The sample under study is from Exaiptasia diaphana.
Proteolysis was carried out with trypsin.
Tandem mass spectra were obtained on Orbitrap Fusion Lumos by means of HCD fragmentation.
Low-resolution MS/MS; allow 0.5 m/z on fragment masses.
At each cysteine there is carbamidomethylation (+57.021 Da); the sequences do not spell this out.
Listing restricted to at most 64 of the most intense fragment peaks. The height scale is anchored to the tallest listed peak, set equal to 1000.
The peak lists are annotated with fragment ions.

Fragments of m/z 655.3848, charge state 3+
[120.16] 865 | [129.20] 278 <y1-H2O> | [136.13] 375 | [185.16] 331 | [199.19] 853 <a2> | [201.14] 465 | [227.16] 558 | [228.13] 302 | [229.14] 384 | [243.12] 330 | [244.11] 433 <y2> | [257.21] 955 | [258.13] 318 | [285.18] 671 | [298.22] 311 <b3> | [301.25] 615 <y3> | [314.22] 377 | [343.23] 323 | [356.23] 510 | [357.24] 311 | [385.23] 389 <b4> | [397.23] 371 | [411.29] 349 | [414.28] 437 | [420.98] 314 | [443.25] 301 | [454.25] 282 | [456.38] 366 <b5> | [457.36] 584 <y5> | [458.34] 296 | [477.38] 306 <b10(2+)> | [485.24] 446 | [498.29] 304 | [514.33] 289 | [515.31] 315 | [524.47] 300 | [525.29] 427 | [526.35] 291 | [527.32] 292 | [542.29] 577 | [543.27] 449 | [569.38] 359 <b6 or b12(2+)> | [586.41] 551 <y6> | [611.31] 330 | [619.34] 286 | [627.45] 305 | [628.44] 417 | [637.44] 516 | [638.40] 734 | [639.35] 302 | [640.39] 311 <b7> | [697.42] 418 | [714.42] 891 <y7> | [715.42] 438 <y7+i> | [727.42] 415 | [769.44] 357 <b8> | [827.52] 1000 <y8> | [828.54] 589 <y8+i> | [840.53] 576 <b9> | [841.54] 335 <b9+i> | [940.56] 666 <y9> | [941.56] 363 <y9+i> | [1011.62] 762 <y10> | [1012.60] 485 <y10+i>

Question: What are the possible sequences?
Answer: ILASALAEAIALLQEGVGPK (prob. 0.99)

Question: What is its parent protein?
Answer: Trifunctional enzyme subunit alpha, mitochondrial (A0A913Y906), residues 556 to 575.

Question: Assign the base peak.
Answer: m/z 827.52: y8, the last 8 residues (LQEGVGPK), charge 1+.

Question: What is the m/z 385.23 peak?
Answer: Peak m/z 385.23 -> b4: the first 4 residues (ILAS), charge 1+.

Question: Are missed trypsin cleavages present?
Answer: It has none.